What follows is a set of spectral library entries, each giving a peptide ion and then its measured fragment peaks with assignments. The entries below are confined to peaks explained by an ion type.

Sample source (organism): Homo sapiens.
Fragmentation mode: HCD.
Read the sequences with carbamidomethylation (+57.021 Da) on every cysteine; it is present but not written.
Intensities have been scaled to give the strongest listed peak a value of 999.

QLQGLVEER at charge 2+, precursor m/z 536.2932
<peaks>
m/z = 158.093 | int = 33 | ann = y1-17,
m/z = 175.119 | int = 158 | ann = y1,
m/z = 214.155 | int = 317 | ann = a2,
m/z = 224.139 | int = 205 | ann = b2-18,
m/z = 225.124 | int = 108 | ann = b2-17,
m/z = 242.149 | int = 143 | ann = b2,
m/z = 287.134 | int = 18 | ann = y2-17,
m/z = 299.171 | int = 22 | ann = int(LQG),
m/z = 304.161 | int = 358 | ann = y2,
m/z = 352.199 | int = 92 | ann = b3-18,
m/z = 353.180 | int = 225 | ann = b3-17,
m/z = 370.207 | int = 43 | ann = b3,
m/z = 406.716 | int = 154 | ann = y7-18^2,
m/z = 410.203 | int = 354 | ann = b4-17,
m/z = 415.190 | int = 47 | ann = y3-18,
m/z = 433.203 | int = 302 | ann = y3,
m/z = 523.288 | int = 50 | ann = b5-17,
m/z = 527.287 | int = 816 | ann = p-18^2,
m/z = 532.272 | int = 495 | ann = y4,
m/z = 645.353 | int = 139 | ann = y5,
m/z = 685.349 | int = 21 | ann = y6-17,
m/z = 702.376 | int = 999 | ann = y6,
m/z = 750.413 | int = 64 | ann = b7-18,
m/z = 813.411 | int = 251 | ann = y7-17,
m/z = 830.435 | int = 804 | ann = y7,
m/z = 879.462 | int = 19 | ann = b8-18,
m/z = 943.520 | int = 51 | ann = y8
</peaks>
Assignment confidence: 99%

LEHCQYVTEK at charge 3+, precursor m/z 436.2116
<peaks>
m/z = 101.072 | int = 58 | ann = Q immonium,
m/z = 102.056 | int = 139 | ann = E immonium,
m/z = 110.072 | int = 477 | ann = H immonium,
m/z = 129.103 | int = 506 | ann = y1-18,
m/z = 130.087 | int = 441 | ann = y1-17,
m/z = 133.044 | int = 124 | ann = C(cam) immonium,
m/z = 136.077 | int = 999 | ann = Y immonium,
m/z = 147.114 | int = 734 | ann = y1,
m/z = 183.114 | int = 101 | ann = int(VT-18),
m/z = 201.124 | int = 60 | ann = int(VT),
m/z = 203.104 | int = 166 | ann = int(TE-28),
m/z = 215.140 | int = 101 | ann = a2,
m/z = 231.099 | int = 131 | ann = int(TE),
m/z = 249.100 | int = 371 | ann = int(EH-18),
m/z = 258.146 | int = 398 | ann = y2-18,
m/z = 267.110 | int = 274 | ann = int(EH),
m/z = 276.157 | int = 279 | ann = y2,
m/z = 289.098 | int = 144 | ann = int(CQ),
m/z = 298.098 | int = 141 | ann = int(HC),
m/z = 334.645 | int = 47 | ann = b5^2,
m/z = 359.194 | int = 47 | ann = y3-18,
m/z = 362.185 | int = 59 | ann = b3-18,
m/z = 377.205 | int = 887 | ann = y3,
m/z = 380.197 | int = 200 | ann = b3,
m/z = 409.130 | int = 93 | ann = int(EHC-18),
m/z = 426.157 | int = 124 | ann = int(HCQ),
m/z = 427.144 | int = 79 | ann = int(EHC),
m/z = 452.162 | int = 59 | ann = int(CQY),
m/z = 458.264 | int = 110 | ann = y4-18,
m/z = 476.275 | int = 454 | ann = y4,
m/z = 524.238 | int = 47 | ann = y8-17^2,
m/z = 532.749 | int = 142 | ann = y8^2,
m/z = 540.228 | int = 88 | ann = b4,
m/z = 555.201 | int = 70 | ann = int(EHCQ),
m/z = 588.264 | int = 120 | ann = y9-18^2,
m/z = 588.764 | int = 133 | ann = y9-18^2 iso1,
m/z = 639.339 | int = 186 | ann = y5,
m/z = 668.286 | int = 214 | ann = b5,
m/z = 750.372 | int = 65 | ann = y6-17,
m/z = 831.351 | int = 134 | ann = b6,
m/z = 927.430 | int = 142 | ann = y7
</peaks>
Assignment confidence: 99%

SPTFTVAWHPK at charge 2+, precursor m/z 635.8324
<peaks>
m/z = 110.072 | int = 212 | ann = H immonium,
m/z = 120.081 | int = 122 | ann = F immonium,
m/z = 129.102 | int = 158 | ann = y1-18,
m/z = 147.112 | int = 108 | ann = y1,
m/z = 157.097 | int = 492 | ann = a2,
m/z = 171.112 | int = 85 | ann = int(VA),
m/z = 181.097 | int = 90 | ann = int(PT-18),
m/z = 185.092 | int = 410 | ann = b2,
m/z = 199.107 | int = 107 | ann = int(PT),
m/z = 201.123 | int = 69 | ann = int(TV),
m/z = 221.128 | int = 297 | ann = int(TF-28),
m/z = 226.154 | int = 166 | ann = y2-18,
m/z = 235.119 | int = 118 | ann = int(HP),
m/z = 244.165 | int = 764 | ann = y2,
m/z = 249.122 | int = 99 | ann = int(TF),
m/z = 268.129 | int = 394 | ann = b3-18,
m/z = 286.139 | int = 252 | ann = b3,
m/z = 324.145 | int = 212 | ann = int(WH),
m/z = 363.213 | int = 111 | ann = y3-18,
m/z = 381.224 | int = 382 | ann = y3,
m/z = 395.182 | int = 269 | ann = int(AWH),
m/z = 415.198 | int = 164 | ann = b4-18,
m/z = 494.252 | int = 133 | ann = int(VAWH),
m/z = 516.245 | int = 144 | ann = b5-18,
m/z = 534.786 | int = 196 | ann = y9-18^2,
m/z = 567.302 | int = 371 | ann = y4,
m/z = 592.317 | int = 179 | ann = y10^2,
m/z = 615.310 | int = 112 | ann = b6-18,
m/z = 638.341 | int = 659 | ann = y5,
m/z = 737.408 | int = 486 | ann = y6,
m/z = 838.456 | int = 999 | ann = y7,
m/z = 985.526 | int = 606 | ann = y8,
m/z = 1009.487 | int = 75 | ann = b9-18,
m/z = 1027.498 | int = 140 | ann = b9,
m/z = 1086.573 | int = 472 | ann = y9
</peaks>
Assignment confidence: 99%

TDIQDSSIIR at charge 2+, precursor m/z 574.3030
<peaks>
m/z = 158.092 | int = 12 | ann = y1-17,
m/z = 175.119 | int = 193 | ann = y1,
m/z = 189.087 | int = 170 | ann = a2,
m/z = 201.123 | int = 85 | ann = int(SI),
m/z = 217.082 | int = 454 | ann = b2,
m/z = 229.119 | int = 18 | ann = int(DI),
m/z = 242.150 | int = 159 | ann = int(IQ),
m/z = 244.093 | int = 17 | ann = int(QD),
m/z = 271.177 | int = 18 | ann = y2-17,
m/z = 288.203 | int = 96 | ann = y2,
m/z = 302.171 | int = 16 | ann = a3,
m/z = 312.155 | int = 21 | ann = b3-18,
m/z = 330.167 | int = 97 | ann = b3,
m/z = 357.177 | int = 25 | ann = int(DIQ),
m/z = 400.718 | int = 86 | ann = y7-18^2,
m/z = 401.288 | int = 63 | ann = y3,
m/z = 409.724 | int = 55 | ann = y7^2,
m/z = 458.225 | int = 17 | ann = b4,
m/z = 466.266 | int = 62 | ann = y8^2,
m/z = 488.321 | int = 80 | ann = y4,
m/z = 690.378 | int = 955 | ann = y6,
m/z = 800.425 | int = 46 | ann = y7-18,
m/z = 801.408 | int = 241 | ann = y7-17,
m/z = 818.436 | int = 999 | ann = y7,
m/z = 931.523 | int = 276 | ann = y8,
m/z = 1046.554 | int = 46 | ann = y9
</peaks>
Assignment confidence: 99%

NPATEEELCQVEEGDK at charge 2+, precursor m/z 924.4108
<peaks>
m/z = 129.103 | int = 319 | ann = y1-18,
m/z = 130.087 | int = 136 | ann = y1-17,
m/z = 133.043 | int = 110 | ann = C(cam) immonium,
m/z = 141.103 | int = 60 | ann = int(PA-28),
m/z = 147.114 | int = 442 | ann = y1,
m/z = 169.098 | int = 127 | ann = int(PA),
m/z = 184.109 | int = 159 | ann = a2,
m/z = 195.078 | int = 337 | ann = b2-17,
m/z = 212.104 | int = 999 | ann = b2,
m/z = 231.099 | int = 120 | ann = int(TE),
m/z = 252.135 | int = 115 | ann = int(PAT-18),
m/z = 262.142 | int = 64 | ann = y2,
m/z = 265.131 | int = 255 | ann = b3-18,
m/z = 266.114 | int = 514 | ann = b3-17,
m/z = 270.147 | int = 123 | ann = int(PAT),
m/z = 283.142 | int = 471 | ann = b3,
m/z = 319.164 | int = 377 | ann = y3,
m/z = 366.179 | int = 168 | ann = b4-18,
m/z = 367.165 | int = 151 | ann = b4-17,
m/z = 384.189 | int = 209 | ann = b4,
m/z = 430.195 | int = 133 | ann = y4-18,
m/z = 448.205 | int = 285 | ann = y4,
m/z = 495.223 | int = 146 | ann = b5-18,
m/z = 496.208 | int = 63 | ann = b5-17,
m/z = 559.239 | int = 120 | ann = y5-18,
m/z = 577.249 | int = 384 | ann = y5,
m/z = 676.317 | int = 207 | ann = y6,
m/z = 771.321 | int = 122 | ann = b7,
m/z = 787.350 | int = 111 | ann = y7-17,
m/z = 804.373 | int = 159 | ann = y7,
m/z = 867.386 | int = 263 | ann = y15^2,
m/z = 915.401 | int = 126 | ann = p-18^2,
m/z = 964.409 | int = 523 | ann = y8,
m/z = 1077.504 | int = 309 | ann = y9,
m/z = 1206.536 | int = 306 | ann = y10,
m/z = 1335.588 | int = 279 | ann = y11,
m/z = 1464.634 | int = 193 | ann = y12,
m/z = 1565.671 | int = 323 | ann = y13
</peaks>
Assignment confidence: 99%